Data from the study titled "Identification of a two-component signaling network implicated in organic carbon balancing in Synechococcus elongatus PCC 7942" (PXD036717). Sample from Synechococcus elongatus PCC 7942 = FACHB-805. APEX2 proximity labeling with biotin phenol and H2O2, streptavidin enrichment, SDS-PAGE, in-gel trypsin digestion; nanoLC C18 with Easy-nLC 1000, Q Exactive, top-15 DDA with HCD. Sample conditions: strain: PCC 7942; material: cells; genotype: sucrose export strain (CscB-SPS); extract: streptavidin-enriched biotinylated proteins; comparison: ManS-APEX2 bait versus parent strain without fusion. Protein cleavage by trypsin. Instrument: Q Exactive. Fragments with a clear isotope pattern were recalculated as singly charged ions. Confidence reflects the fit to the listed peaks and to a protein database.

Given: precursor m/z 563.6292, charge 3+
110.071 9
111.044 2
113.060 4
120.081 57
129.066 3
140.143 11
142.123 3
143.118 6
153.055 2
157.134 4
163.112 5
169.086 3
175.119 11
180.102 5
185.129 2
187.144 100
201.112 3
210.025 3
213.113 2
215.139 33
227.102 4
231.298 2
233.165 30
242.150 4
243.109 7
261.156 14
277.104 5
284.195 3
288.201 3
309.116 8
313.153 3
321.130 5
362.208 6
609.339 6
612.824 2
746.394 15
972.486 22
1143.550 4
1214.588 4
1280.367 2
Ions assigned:
y1 +R	175.12
y2 +I	288.20
y5 +SSF	609.34
y6 +H	746.39
y8 +PE	972.49
y10 +GN	1143.55
y11 +A	1214.59
b2 +TL	215.14
b3 +F	362.21
a2	187.14
int(AG)	129.07
int(IA-28)	157.13
int(IA)	185.13
int(PE)	227.10
int(IAG)	242.15
int(AGN)	243.11
immonium H	110.07
immonium F	120.08
Interpretation: TLFIAGNPEHSSFIR, probability 0.99
Mods: none
Precursor error: -1.4 ppm
Explained intensity: 70%
Bonds covered: 9 of 14
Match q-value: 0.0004
Protein match: Asparaginase (Synpcc7942_0166, Q31RX1)
Protein's organism: Synechococcus elongatus
Precursor neutral mass: 1687.866 Da